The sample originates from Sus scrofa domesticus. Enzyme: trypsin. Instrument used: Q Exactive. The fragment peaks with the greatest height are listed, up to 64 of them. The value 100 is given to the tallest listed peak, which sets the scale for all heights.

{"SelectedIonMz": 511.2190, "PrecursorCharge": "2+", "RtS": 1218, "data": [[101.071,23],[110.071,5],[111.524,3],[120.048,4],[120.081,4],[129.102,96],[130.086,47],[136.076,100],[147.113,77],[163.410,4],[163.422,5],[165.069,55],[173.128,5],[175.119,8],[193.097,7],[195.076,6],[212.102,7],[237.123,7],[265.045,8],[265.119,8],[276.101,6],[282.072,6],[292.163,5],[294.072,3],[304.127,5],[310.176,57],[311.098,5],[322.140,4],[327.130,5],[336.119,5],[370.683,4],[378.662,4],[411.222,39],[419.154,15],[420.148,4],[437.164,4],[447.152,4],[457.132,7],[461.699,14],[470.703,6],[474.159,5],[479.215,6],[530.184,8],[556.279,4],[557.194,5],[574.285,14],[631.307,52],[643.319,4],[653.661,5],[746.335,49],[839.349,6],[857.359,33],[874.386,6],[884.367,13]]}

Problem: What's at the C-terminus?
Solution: That is lysine (K).

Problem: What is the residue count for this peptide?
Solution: Length: 8 residues.

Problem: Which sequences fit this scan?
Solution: M(ox)QDGYTYK (99%)

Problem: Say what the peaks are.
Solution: 101.071 is imm(Q), 120.048 is a1+, 129.102 is y1-H2O+, 130.086 is y1-NH3+, 136.076 is imm(Y), 147.113 is y1+, 212.102 is b2-CH4SO+, 237.123 is int(YT-CO), 265.119 is int(YT), 276.101 is b2+, 292.163 is y2-H2O+, 304.127 is int(GYT-H2O), 310.176 is y2+, 322.140 is int(GYT), 327.130 is b3-CH4SO+, 336.119 is int(DGY), 411.222 is y3+, 437.164 is int(DGYT), 479.215 is parent-CH4SO++, 556.279 is y4-H2O+, 574.285 is y4+, 631.307 is y5+, 746.335 is y6+, 857.359 is y7-NH3+, 874.386 is y7+

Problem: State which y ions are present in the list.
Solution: y1, y2, y3, y4, y5, y6 and y7.

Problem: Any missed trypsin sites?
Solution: Missed cleavages: none.

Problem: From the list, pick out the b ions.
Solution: b2.

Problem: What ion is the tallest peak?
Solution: The ion imm(Y) gives the peak at m/z 136.076; it corresponds to the immonium ion of tyrosine.